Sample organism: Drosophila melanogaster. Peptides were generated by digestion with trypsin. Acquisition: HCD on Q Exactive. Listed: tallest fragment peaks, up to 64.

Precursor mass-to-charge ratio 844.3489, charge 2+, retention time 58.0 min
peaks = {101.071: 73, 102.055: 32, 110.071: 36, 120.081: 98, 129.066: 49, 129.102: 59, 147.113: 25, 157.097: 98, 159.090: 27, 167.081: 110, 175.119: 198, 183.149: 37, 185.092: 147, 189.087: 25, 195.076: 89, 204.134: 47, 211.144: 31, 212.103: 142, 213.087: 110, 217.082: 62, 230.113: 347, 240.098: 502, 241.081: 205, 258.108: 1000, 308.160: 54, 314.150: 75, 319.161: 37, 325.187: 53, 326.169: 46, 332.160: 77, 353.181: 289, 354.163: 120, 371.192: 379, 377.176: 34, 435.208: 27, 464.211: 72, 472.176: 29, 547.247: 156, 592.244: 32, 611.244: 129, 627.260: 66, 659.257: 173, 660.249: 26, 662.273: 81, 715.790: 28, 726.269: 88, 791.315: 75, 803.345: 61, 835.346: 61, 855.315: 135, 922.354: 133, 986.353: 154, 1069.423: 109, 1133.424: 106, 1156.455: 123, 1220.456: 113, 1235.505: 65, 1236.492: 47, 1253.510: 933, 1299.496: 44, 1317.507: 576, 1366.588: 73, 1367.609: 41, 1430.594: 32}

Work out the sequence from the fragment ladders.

The precursor m/z of 844.3489 at charge 2+ translates to a neutral mass of 1686.683 Da.

y ions: C-terminus first, starting mass water plus a proton (19.018):
y1 175.119: +156.101 = R
y3 377.176: +202.057 = a gap that fits D + S (order open)
y4 464.211: +87.035 = S
y5 611.244: +147.033 = M(+15.99)
y6 726.269: +115.025 = D
y7 855.315: +129.046 = E
y8 986.353: +131.038 = M
y9 1133.424: +147.071 = F
y10 1220.456: +87.032 = S
y11 1317.507: +97.051 = P
y12 1430.594: +113.087 = L/I
How far from the last y ion to MH+? 257.10 = a gap that fits A + W, or E + Q (order open)

b series (read from the N-terminus; start 1.007, a proton):
b2 258.108: +257.101 = a gap that fits A + W, or E + Q (order open)
b3 371.192: +113.084 = L/I

What the steps support is (257.101 Da)LPSFMEDM(ox)S(202.057 Da)R; they leave the rest open. L = Leu or Ile.

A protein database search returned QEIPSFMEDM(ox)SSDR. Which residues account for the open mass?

257.101 Da is QE, whose residues add up to 257.101.
202.057 Da is SD, whose residues add up to 202.059.
Peptide mass: 1686.687 Da (calculated).

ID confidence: 0.99
Peak labels: b2 258.108 | y11-CH4SO 1253.510 | y11 1317.507 | b2-H2O 240.098 | b3 371.192 | a2 230.113 | b3-H2O 353.181 | b2-NH3 241.081 | y1 175.119 | y11++ 659.257 | y5-CH4SO 547.247 | y8 986.353 | internal PS 185.092 | y7 855.315 | y8-CH4SO 922.354 | y5 611.244 | y10-CH4SO 1156.455 | b3-NH3 354.163 | y10 1220.456 | internal PS-H2O 167.081 | y9-CH4SO 1069.423 | y9 1133.424 | internal PS-CO 157.097 | imm. F 120.081 | y6 726.269 | y6-CH4SO 662.273 | internal PSF 332.160 | internal PSF-H2O 314.150 | y7-CH4SO 791.315 | y12-CH4SO 1366.588 | a1 101.071 | y4 464.211 | y11-CH4SO++ 627.260 | p-H2O++ 835.346 | y11-H2O 1299.496 | internal IP-CO 183.149 | y3 377.176 | imm. E 102.055 | y12 1430.594 | internal PSFME 592.244 | internal IP 211.144